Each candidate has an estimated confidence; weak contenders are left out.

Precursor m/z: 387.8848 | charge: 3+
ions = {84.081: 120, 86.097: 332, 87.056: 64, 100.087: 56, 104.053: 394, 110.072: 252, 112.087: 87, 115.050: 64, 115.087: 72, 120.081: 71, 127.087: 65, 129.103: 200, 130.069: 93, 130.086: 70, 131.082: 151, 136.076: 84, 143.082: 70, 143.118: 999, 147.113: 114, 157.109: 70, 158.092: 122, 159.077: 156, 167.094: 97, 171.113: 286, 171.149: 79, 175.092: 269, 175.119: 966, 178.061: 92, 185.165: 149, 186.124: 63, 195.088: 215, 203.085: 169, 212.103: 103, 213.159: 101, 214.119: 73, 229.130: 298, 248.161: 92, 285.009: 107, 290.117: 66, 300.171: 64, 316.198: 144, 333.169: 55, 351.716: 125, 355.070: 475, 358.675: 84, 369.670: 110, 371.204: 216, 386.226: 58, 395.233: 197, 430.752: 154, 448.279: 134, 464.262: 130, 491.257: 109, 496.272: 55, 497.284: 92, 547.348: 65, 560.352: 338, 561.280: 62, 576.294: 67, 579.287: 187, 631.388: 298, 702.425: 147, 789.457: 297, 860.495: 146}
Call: AVMASAAGTVKR (99%)
Modifications: none
Intensity explained: 55%
Protein's organism: Frankia alni
Order not shown by the fragments: A1-V2, G8-K11
Assignments: 175.119: y1 | 560.352: y5 | 631.388: y6 | 316.198: y6^2 | 702.425: y7 | 351.716: y7^2 | 789.457: y8 | 395.233: y8^2 | 860.495: y9 | 430.752: y9^2 | 496.272: y10^2 | 171.113: b2 | 157.109: y1-18 | 158.092: y1-17 | 386.226: y8-18^2 | 143.118: a2 | 115.087: int AA-28 | 131.082: int AS-28 | 143.082: int AA | 159.077: int AS | 175.092: int MA-28 | 203.085: int MA | 290.117: int MAS | 84.081: Imm-K-17 | 104.053: Imm-M | 112.087: Imm-R-17

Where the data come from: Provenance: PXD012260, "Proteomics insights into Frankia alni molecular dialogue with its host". Source organism: Frankia alni ACN14a. Recorded for this sample: strain: ACN14a. The enzyme used for digestion was trypsin. Instrument = Q Exactive.